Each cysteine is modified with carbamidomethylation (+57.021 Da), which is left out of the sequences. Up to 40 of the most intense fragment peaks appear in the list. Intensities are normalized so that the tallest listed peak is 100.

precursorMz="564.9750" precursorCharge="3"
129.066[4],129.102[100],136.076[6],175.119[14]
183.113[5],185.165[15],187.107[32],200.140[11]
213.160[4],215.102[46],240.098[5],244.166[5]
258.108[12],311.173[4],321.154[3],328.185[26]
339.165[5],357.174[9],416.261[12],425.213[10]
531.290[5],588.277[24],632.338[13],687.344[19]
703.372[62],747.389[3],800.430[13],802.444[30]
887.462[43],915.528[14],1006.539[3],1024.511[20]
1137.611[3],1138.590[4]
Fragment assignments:
Y immonium: 136.076
y1: 175.119
b2-NH3: 183.113
b2: 200.140
b3-H2O: 311.173
y2-NH3: 321.154
int EQV-H2O: 339.165
int EQV: 357.174
y3: 425.213
y4: 588.277
y5: 687.344
y12++: 747.389
y6: 800.430
y7: 887.462
y8: 1024.511
y9: 1137.611
Putative peptide: AKEQVIHSLVYSYR (99%)
Theoretical neutral mass: 1691.8995 Da
Share of listed intensity explained: 33%
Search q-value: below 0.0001
From protein: 50S ribosomal protein L20 (rplT, A0ACD4B9R3)
Position in protein: 35-48
Order not fixed by the main ion series: A1-K2, E3-V5, S12-Y13
Probably mixed in: DVLVATDVAAR (2+, m/z 565.31): b2 215.102, b3 328.185, y4 416.261, y5 531.290, y6 632.338, y7 703.372, y8 802.444, y9 915.528

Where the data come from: Species sampled: Microbacterium sp. Conditions of this sample: strain: Viu2A. Digestion of the proteins employed trypsin. The experiment used Q Exactive HF as its mass spectrometer.